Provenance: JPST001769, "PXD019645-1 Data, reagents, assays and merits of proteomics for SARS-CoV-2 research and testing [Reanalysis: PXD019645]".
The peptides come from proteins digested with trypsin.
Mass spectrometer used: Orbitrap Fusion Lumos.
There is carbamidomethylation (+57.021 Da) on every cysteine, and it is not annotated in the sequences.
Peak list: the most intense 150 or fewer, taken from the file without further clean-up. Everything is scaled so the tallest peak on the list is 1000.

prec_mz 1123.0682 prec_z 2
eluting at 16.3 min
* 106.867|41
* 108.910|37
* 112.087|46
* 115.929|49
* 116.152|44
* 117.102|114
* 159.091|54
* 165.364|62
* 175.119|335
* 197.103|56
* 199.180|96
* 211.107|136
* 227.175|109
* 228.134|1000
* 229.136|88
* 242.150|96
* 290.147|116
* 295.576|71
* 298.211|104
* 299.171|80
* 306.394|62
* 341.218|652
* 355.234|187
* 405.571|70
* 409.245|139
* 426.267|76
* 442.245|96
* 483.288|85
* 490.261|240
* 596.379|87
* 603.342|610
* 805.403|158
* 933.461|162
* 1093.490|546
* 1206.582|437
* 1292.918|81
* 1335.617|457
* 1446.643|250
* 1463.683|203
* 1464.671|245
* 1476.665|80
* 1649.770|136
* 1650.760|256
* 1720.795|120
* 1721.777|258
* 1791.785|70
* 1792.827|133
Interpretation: VQLLAAWQELCQSDLSLDR [99%]
Modifications: only the fixed ones
Chemical formula: C97H157N27O32S
Error: +0.4 ppm
Bonds covered: 14 of 18
Fragment assignments: [(112.087, "imm(R-NH3)"), (159.091, "imm(W)"), (175.119, "y1"), (199.180, "internal-LL-CO"), (211.107, "b2-NH3"), (227.175, "internal-LL"), (228.134, "b2"), (229.136, "b2 13C"), (242.150, "internal-QL"), (290.147, "y2"), (298.211, "internal-LLA"), (341.218, "b3"), (355.234, "internal-QLL"), (442.245, "internal-LAAW"), (490.261, "y4"), (596.379, "b6"), (603.342, "y5"), (805.403, "y7"), (933.461, "y8"), (1093.490, "y9"), (1206.582, "y10"), (1335.617, "y11"), (1446.643, "y12-NH3"), (1463.683, "y12"), (1649.770, "y13"), (1650.760, "y13 13C"), (1720.795, "y14")]